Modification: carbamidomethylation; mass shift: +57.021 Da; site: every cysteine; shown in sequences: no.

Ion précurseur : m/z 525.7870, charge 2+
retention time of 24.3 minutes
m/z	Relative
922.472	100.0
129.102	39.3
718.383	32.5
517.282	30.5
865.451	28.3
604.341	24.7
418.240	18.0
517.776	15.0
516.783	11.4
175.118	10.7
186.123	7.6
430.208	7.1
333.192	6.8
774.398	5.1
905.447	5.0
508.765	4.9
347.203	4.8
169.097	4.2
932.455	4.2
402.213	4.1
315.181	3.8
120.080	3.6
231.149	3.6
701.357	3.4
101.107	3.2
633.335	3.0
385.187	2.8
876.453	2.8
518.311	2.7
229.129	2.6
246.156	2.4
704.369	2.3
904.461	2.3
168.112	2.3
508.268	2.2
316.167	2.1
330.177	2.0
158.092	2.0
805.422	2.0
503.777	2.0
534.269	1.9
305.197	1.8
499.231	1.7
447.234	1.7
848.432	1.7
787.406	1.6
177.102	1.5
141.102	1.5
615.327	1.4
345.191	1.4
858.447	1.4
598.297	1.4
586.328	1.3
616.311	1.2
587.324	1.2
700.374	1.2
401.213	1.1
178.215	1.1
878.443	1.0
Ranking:
1. KGFNSVATAR (0.99)
Monoisotopic mass: 1049.5618 Da; Precursor error: -2.2 ppm; Bonds covered: 9 of 9; Taxon: Homo sapiens; Precursor neutral mass: 1049.559 Da; Order not fixed by the main ion series: none
Fragment assignments:
922.472,y9
718.383,y7
865.451,y8
604.341,y6
418.240,y4
516.783,precursor-H2O^2+
175.118,y1
186.123,b2
430.208,b4-NH3
333.192,b3
905.447,y9-NH3
347.203,y3
169.097,b2-NH3
315.181,b3-H2O
120.080,immonium F
701.357,y7-NH3
101.107,a1
633.335,b6
876.453,b9
229.129,y2-NH3
246.156,y2
704.369,b7
904.461,y9-H2O
168.112,b2-H2O
316.167,b3-NH3
330.177,y3-NH3
158.092,y1-NH3
805.422,b8
534.269,b5
305.197,a3
447.234,b4
848.432,y8-NH3
787.406,b8-H2O
615.327,b6-H2O
858.447,b9-H2O
586.328,y6-H2O
616.311,b6-NH3
700.374,y7-H2O
401.213,y4-NH3

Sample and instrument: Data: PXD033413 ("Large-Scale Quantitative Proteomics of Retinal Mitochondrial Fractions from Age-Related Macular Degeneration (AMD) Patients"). Sample from Homo sapiens. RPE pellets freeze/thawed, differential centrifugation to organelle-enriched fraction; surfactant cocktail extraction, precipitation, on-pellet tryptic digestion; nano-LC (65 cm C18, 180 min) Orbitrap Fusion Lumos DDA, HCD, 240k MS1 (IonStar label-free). The protein sample was treated with trypsin for digestion. Spectra were acquired on Orbitrap Fusion Lumos.